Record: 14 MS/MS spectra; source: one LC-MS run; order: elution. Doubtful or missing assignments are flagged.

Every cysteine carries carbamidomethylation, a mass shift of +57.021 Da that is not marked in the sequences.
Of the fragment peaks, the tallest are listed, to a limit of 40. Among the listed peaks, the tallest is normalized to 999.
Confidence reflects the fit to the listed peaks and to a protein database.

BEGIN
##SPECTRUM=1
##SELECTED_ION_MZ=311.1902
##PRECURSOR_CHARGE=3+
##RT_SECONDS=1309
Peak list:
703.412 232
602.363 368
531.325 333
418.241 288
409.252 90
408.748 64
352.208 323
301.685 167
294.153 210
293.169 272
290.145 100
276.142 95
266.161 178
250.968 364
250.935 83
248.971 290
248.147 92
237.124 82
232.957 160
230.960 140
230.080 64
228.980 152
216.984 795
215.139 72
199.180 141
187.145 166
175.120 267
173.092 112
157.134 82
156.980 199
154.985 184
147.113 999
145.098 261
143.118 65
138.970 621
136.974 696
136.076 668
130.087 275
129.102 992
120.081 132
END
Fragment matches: no ion series assigned
Hits: no peptide assigned
Neutral mass: 930.549 Da

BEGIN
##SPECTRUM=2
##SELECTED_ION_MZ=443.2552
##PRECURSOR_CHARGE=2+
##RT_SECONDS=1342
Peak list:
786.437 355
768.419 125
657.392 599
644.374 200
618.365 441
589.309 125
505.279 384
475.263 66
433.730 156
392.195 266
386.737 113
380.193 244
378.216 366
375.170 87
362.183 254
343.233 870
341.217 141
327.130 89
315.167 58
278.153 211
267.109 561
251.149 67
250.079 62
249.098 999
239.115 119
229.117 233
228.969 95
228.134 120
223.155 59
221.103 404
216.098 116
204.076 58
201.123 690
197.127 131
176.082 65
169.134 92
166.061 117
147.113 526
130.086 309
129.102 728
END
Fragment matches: 129.102 is y1-H2O, 130.086 is y1-NH3, 147.113 is y1, 201.123 is a2, 229.117 is b2, 315.167 is TNV internal, 343.233 is y3, 657.392 is y6, 768.419 is y7-H2O, 786.437 is y7
Hits:
1. VETNVPVK (0.75)
2. anything else (0.25)
Neutral mass: 884.496 Da
Probably mixed in: EHILNMK [z=2] - 267.109 is b2, 278.153 is y2, 380.193 is b3, 392.195 is y3, 505.279 is y4, 618.365 is y5

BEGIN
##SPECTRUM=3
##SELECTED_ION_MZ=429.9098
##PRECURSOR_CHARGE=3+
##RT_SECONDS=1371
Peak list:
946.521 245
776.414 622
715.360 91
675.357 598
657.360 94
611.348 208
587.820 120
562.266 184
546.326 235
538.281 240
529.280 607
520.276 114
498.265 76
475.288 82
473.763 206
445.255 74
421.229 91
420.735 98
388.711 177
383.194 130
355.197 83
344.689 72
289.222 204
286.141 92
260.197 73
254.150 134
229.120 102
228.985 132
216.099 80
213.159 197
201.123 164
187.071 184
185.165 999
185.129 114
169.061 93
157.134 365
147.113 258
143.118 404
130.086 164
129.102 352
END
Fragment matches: 185.165 is a2, 213.159 is b2, 286.141 is VEG internal, 445.255 is y6++, 473.763 is y7++, 529.280 is y8-H2O++, 538.281 is y8++, 587.820 is y9++, 946.521 is y7
Hits:
1. IVEGYFLKYR (0.35)
2. LFRPNEERVK (0.15)
3. anything else (0.50)
Neutral mass: 1286.708 Da

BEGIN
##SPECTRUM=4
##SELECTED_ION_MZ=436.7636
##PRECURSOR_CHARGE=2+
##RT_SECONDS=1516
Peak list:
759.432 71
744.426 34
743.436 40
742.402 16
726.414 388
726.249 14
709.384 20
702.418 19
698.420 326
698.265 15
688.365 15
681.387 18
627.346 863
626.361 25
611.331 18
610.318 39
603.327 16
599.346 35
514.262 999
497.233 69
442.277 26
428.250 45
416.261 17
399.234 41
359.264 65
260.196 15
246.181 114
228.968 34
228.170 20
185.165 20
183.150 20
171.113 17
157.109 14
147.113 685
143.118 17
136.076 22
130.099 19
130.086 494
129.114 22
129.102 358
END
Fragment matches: 129.102 is y1-H2O, 129.114 is immonium R, 130.086 is y1-NH3, 147.113 is y1, 228.170 is y2-H2O, 246.181 is y2, 359.264 is y3, 428.250 is precursor-NH3++, 497.233 is b4-NH3, 514.262 is b4, 610.318 is b5-NH3, 627.346 is b5, 698.420 is a6, 709.384 is b6-NH3, 726.414 is b6, 742.402 is y6-NH3, 759.432 is y6
Hits:
1. IRDELVK (0.80)
2. anything else (0.20)
Neutral mass: 871.513 Da

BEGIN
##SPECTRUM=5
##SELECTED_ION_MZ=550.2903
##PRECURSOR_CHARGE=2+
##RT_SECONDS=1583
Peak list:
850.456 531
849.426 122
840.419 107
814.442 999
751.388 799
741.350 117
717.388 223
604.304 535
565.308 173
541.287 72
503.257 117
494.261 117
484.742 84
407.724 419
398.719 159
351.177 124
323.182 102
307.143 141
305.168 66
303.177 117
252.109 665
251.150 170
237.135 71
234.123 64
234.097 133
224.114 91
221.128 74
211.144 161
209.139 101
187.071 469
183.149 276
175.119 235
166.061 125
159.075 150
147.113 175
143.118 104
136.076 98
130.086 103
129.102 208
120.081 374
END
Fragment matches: 159.075 is a2, 175.119 is y1, 187.071 is b2, 303.177 is y2, 503.257 is y4, 541.287 is precursor-H2O++, 604.304 is y5
Hits:
1. GELPVTAEQR (0.80)
2. anything else (0.20)
Neutral mass: 1098.566 Da

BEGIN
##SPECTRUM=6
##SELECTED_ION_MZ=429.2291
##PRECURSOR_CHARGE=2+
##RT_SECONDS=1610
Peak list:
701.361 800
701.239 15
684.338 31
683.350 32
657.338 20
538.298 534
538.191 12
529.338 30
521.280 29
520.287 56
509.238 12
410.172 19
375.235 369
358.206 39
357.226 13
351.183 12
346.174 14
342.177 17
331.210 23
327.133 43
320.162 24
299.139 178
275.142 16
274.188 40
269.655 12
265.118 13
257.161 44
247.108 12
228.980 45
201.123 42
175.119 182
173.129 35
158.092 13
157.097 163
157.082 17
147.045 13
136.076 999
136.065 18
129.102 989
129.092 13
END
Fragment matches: 129.102 is a2, 136.076 is immonium Y, 157.097 is b2, 158.092 is y1-NH3, 173.129 is TV-CO internal, 175.119 is y1, 201.123 is TV internal, 247.108 is YT-H2O internal, 257.161 is y2-NH3, 265.118 is YT internal, 269.655 is y4++, 274.188 is y2, 299.139 is YY-CO internal, 320.162 is b3, 327.133 is YY internal, 342.177 is y5-H2O++, 351.183 is y5++, 357.226 is y3-H2O, 358.206 is y3-NH3, 375.235 is y3, 520.287 is y4-H2O, 538.298 is y4, 684.338 is y5-NH3, 701.361 is y5
Hits:
1. GVYYTVR (0.80)
2. anything else (0.20)
Neutral mass: 856.444 Da

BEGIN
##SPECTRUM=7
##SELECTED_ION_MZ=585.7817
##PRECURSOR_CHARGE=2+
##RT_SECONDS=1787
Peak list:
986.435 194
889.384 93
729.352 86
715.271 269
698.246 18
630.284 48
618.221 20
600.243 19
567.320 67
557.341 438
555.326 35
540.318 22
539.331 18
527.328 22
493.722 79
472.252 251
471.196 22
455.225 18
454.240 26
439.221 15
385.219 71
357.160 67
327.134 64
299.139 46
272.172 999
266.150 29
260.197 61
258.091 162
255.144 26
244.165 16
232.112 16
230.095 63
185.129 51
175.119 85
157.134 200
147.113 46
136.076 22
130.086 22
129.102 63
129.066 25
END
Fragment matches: 157.134 is a2, 175.119 is y1, 185.129 is b2, 230.095 is PC-CO internal, 255.144 is y2-NH3, 258.091 is PC internal, 272.172 is y2, 357.160 is PCV internal, 493.722 is y8++, 600.243 is PCVNE internal, 630.284 is y5, 715.271 is PCVNED internal, 729.352 is y6, 889.384 is y7, 986.435 is y8
Hits:
1. ALPCVNEDPR (0.95)
Precursor mass error: -0.9 ppm | Matched intensity: 63% | Neutral mass: 1169.549 Da

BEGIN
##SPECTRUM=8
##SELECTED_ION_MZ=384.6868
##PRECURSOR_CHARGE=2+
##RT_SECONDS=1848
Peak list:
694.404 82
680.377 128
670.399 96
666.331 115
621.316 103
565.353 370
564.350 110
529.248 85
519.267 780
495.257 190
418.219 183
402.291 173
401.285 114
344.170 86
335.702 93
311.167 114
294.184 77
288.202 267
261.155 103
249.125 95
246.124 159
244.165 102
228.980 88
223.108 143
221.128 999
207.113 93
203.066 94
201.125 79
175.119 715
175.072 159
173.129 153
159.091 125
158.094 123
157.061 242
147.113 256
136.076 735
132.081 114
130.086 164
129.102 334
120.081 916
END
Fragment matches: 120.081 is immonium F, 129.102 is y1-H2O, 130.086 is y1-NH3, 147.113 is y1, 159.091 is immonium W, 246.124 is a2, 261.155 is y3, 495.257 is y5
Hits:
1. SWSFGGK (0.50)
2. anything else (0.50)
Neutral mass: 767.359 Da

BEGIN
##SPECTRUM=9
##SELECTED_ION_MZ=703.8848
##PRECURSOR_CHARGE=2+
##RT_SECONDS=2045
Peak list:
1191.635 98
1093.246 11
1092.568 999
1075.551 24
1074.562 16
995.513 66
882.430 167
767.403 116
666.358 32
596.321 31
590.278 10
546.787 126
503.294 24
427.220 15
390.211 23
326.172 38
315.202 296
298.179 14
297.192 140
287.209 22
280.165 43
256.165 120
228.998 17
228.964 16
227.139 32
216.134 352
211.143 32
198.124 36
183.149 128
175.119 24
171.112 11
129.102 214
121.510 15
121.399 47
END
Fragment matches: no ion series assigned
Hits: unidentified
Neutral mass: 1405.755 Da

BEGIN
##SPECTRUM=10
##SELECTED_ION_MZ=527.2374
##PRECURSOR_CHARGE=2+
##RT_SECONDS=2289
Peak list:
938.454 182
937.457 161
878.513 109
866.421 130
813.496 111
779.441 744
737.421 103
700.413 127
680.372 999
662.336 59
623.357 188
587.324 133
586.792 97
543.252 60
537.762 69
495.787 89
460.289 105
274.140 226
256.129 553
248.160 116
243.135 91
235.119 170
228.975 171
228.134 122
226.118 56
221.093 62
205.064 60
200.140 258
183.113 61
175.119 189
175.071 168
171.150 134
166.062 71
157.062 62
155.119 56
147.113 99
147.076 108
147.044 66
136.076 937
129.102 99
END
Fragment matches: no ion series assigned
Hits: not identified
Neutral mass: 1052.460 Da
Seems to contain ions of: SSVVGYLATR [z=2] - 175.071 is b2, 175.119 is y1, 274.140 is b3, 460.289 is y4, 680.372 is y6, 779.441 is y7, 878.513 is y8

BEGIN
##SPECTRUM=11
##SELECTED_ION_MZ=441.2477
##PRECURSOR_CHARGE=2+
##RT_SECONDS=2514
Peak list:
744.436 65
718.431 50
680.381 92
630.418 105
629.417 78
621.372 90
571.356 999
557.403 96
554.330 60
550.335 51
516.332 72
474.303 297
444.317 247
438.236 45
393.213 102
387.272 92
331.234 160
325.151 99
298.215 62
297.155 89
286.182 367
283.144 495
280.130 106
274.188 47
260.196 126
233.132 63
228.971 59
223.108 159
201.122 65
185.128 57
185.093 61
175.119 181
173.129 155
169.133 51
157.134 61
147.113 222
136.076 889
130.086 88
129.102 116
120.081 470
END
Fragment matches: no ion series assigned
Hits: no peptide assigned
Neutral mass: 880.481 Da

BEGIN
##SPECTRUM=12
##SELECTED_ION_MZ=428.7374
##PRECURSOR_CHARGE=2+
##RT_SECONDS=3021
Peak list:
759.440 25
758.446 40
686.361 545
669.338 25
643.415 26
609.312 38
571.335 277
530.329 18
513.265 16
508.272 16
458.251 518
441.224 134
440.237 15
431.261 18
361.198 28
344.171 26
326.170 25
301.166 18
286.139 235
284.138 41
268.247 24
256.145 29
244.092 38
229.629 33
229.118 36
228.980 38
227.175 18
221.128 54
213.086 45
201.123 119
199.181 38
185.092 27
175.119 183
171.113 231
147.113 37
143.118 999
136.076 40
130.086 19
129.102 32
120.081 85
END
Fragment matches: 143.118 is a2, 171.113 is b2, 175.119 is y1, 201.123 is ID-CO internal, 229.118 is ID internal, 256.145 is PW-CO internal, 284.138 is PW internal, 286.139 is b3, 326.170 is DIP internal, 344.171 is y2-NH3, 361.198 is y2, 440.237 is y3-H2O, 441.224 is y3-NH3, 458.251 is y3, 571.335 is y4, 669.338 is y5-NH3, 686.361 is y5
Hits:
1. GIDIPWR (0.75)
2. GIDLPWR (0.10)
3. anything else (0.15)
Neutral mass: 855.460 Da

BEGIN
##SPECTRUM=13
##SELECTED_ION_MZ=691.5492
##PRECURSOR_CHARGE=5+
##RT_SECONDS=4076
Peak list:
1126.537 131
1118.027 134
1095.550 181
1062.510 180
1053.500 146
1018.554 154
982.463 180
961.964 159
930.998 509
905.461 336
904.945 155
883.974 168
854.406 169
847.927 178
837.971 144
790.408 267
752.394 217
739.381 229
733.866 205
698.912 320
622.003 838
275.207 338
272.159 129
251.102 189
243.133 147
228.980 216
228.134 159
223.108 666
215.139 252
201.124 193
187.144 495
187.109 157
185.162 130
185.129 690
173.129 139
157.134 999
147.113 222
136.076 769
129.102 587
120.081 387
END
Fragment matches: no ion series assigned
Hits: no reliable match
Neutral mass: 3452.710 Da

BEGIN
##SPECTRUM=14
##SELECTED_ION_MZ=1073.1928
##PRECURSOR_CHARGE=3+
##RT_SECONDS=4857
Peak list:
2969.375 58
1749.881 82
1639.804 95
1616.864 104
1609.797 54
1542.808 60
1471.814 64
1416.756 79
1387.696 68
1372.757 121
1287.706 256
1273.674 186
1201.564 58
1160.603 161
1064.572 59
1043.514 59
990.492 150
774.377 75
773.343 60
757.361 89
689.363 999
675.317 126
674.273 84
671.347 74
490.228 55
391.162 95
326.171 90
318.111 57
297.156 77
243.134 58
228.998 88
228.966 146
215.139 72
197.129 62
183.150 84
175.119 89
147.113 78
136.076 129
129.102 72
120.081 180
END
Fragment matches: no ion series assigned
Hits: not identified
Neutral mass: 3216.557 Da
Seems to contain ions of: FNEVNAVVLGISVDPPFSNK [z=2] - 147.113 is y1, 391.162 is b3, 490.228 is b4, 689.363 is y6, 774.377 is b7, 990.492 is y9, 1273.674 is y12, 1471.814 is y14

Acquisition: The sample: organism: Metallosphaera javensis and Candidatus Micrarchaeota ARM-1; material: whole cells; treatment: co-culture with symbiont ARM-1. The peptides come from proteins digested with trypsin. Fragmentation: HCD; instrument: Orbitrap Exploris 480.